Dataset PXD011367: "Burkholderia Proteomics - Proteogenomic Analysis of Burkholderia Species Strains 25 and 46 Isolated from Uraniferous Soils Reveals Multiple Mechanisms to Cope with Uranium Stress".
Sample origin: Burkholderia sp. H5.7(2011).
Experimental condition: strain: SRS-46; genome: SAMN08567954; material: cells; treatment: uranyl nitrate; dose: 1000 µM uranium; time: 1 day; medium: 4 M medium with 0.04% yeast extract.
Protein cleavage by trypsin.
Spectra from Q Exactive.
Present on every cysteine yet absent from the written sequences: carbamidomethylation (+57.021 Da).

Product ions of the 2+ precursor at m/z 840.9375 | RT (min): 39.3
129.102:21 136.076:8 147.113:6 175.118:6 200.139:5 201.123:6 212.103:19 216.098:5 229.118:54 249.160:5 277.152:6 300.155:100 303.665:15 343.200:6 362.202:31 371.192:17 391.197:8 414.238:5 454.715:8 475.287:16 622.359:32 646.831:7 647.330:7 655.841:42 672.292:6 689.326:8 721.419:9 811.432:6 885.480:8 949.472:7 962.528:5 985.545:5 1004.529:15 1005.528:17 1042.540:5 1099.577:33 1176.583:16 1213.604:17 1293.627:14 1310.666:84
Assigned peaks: 129.102 is y1-H2O+; 136.076 is Y immonium; 147.113 is y1+; 201.123 is a2+; 212.103 is internal PN; 216.098 is internal SQ; 229.118 is b2+; 300.155 is b3+; 362.202 is y3+; 371.192 is b4+; 475.287 is y4+; 622.359 is y5+; 646.831 is y12-H2O++; 647.330 is y12-NH3++; 655.841 is y12++; 721.419 is y6+; 985.545 is y8+; 1099.577 is y10+; 1213.604 is y11+; 1310.666 is y12+
Peptide candidates:
1) LDAAPNGGTYVFISQK 0.99
Calculated mass: 1679.8519 Da
Precursor error: +5.1 ppm
Matched intensity: 75%
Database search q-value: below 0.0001
Order not shown by the fragments: L1-D2, T9-Y10, S14-Q15